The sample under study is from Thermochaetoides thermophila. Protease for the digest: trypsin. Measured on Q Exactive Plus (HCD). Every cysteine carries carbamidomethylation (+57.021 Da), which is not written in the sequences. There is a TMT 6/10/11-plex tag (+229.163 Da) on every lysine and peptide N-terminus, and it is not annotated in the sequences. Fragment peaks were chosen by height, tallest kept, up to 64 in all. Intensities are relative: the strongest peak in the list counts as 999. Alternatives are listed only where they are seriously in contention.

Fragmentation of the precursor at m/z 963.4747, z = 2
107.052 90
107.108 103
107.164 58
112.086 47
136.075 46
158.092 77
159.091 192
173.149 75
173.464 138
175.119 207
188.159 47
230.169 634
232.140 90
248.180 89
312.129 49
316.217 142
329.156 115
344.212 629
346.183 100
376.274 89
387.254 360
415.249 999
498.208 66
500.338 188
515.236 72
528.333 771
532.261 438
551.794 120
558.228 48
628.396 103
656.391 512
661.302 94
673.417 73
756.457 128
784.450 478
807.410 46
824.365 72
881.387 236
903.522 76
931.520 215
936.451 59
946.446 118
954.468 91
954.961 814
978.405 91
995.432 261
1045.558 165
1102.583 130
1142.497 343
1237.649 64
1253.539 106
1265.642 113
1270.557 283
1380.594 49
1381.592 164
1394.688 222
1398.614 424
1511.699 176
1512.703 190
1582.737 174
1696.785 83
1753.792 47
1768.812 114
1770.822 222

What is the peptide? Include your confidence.
#1 NAIQQFNGYEWNGR (confidence 99%)

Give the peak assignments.
415.25 is b2, 954.96 is parent-NH3++, 528.33 is b3, 230.17 is intact tag, 344.21 is b1, 656.39 is b4, 784.45 is b5, 532.26 is y4, 1398.61 is y11, 387.25 is a2, 1142.50 is y9, 1270.56 is y10, 995.43 is y8, 881.39 is y7, 1394.69 is b10, 931.52 is b6, 175.12 is y1, 159.09 is imm W, 1512.70 is y12 13C, 500.34 is a3, 1511.70 is y12, 1582.74 is y13, 1045.56 is b7, 1381.59 is y11-NH3, 316.22 is a1, 1102.58 is b8, 756.46 is a5, 329.16 is y3-NH3, 1265.64 is b9, 1253.54 is y10-NH3, 628.40 is a4, 346.18 is y3, 661.30 is y5, 954.47 is parent-H2O++, 978.41 is y8-NH3, 232.14 is y2, 158.09 is y1-NH3, 903.52 is a6, 515.24 is y4-NH3, 824.37 is y6, 1237.65 is a9, 1380.59 is y11-H2O, 112.09 is imm R-NH3, 136.08 is imm Y